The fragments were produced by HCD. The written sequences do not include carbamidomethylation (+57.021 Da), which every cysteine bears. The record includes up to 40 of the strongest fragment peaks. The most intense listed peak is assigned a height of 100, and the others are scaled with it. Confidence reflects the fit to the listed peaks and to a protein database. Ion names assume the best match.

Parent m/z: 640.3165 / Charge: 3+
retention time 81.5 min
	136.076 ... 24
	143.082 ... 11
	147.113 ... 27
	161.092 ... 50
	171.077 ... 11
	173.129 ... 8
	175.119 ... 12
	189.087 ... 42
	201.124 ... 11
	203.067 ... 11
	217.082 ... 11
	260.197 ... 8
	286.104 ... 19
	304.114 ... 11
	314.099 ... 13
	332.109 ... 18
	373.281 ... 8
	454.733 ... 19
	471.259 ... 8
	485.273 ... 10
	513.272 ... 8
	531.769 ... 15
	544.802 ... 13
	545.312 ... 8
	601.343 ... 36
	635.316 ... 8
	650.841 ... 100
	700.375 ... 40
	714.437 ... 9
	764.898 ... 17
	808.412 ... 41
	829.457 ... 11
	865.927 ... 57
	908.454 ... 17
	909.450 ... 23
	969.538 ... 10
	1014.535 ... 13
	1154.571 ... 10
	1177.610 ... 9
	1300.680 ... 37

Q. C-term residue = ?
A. K, lysine.

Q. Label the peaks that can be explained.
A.
147.113,y1 +K
260.197,y2 +I
373.281,y3 +L
544.802,y9^2+
1300.680,y11 +PD
650.841,y11^2+
700.375,y12^2+ +V
764.898,y13^2+ +E
808.412,y14^2+ +S
865.927,y15^2+ +D
909.450,y16^2+ +S
189.087,b2 +TS
304.114,b3 +D
171.077,b2-H2O
286.104,b3-H2O
161.092,a2
203.067,internal SD
217.082,internal SE
314.099,internal DSE-H2O
332.109,internal DSE

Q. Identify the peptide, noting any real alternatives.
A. TSDSEVPDVESREDLIK
Estimated confidence: 99%
Could also be: nothing close

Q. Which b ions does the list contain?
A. b2 and b3.

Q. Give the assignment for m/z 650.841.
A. Assignment for m/z 650.841: y11^2+, i.e. the last 11 residues (PDVESREDLIK), charge 2+.

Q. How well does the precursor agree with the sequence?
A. The m/z should be 640.3129 in theory, so the error is +5.7 ppm.

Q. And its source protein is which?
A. Protein phosphatase 1 regulatory subunit 21 (PPP1R21, Q6ZMI0), residues 652 to 668.